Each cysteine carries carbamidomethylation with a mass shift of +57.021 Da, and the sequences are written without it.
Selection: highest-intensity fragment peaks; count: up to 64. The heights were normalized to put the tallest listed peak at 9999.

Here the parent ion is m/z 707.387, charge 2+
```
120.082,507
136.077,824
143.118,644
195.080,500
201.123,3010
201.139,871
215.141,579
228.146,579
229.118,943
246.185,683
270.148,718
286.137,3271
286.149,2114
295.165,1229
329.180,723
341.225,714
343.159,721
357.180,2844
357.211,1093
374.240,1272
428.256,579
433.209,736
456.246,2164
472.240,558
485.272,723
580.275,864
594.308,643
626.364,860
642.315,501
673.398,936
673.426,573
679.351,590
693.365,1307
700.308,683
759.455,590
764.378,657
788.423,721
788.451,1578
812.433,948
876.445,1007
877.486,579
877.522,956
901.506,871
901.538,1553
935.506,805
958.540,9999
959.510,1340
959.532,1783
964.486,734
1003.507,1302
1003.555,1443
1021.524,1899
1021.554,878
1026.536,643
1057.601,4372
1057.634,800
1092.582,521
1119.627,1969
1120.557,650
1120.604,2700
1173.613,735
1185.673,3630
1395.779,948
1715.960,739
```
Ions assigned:
- 201.123: a2
- 229.118: b2
- 246.185: y2
- 286.137: b3
- 329.180: a4
- 357.180: b4
- 357.211: y3-NH3
- 374.240: y3
- 456.246: b5
- 673.398: y5
- 788.423: y6
- 901.506: y7
- 958.540: y8
- 1057.601: y9
- 1185.673: y11
Proposed sequence: DIGAVGIDIWQVK, 0.99
Elemental formula: C65H104N16O19 | Matched intensity: 44% | Order taken from the database: D1-I2, I9-W10, V12-K13

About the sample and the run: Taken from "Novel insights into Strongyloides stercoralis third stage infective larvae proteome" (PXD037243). Taxonomy: Strongyloides stercoralis. Sample conditions: material: infective third-stage larvae (iL3); time: 3 days agar plate culture; extract: RapiGest SF in TEAB lysate, tryptic digest. Cleavage enzyme: trypsin. Spectra from TripleTOF 5600.